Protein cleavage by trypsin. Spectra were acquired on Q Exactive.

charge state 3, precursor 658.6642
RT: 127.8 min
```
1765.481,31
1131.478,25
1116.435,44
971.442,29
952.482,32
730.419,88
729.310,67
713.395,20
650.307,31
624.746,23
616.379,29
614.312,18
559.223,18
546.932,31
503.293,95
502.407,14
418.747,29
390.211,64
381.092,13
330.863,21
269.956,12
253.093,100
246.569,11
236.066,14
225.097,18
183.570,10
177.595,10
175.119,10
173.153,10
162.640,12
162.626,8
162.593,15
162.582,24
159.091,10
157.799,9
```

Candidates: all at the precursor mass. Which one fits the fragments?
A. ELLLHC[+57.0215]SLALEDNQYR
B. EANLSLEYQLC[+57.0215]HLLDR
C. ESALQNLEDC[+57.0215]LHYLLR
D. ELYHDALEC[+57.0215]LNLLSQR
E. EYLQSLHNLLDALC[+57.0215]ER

D.

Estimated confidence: very strong, 99%
Matched peaks:
175.119	y1
390.211	y3
503.293	y4
616.379	y5
730.419	y6
729.310	b6
971.442	b8
1131.478	b9
713.395	y6-NH3
225.097	int(HD-CO)
253.093	int(HD)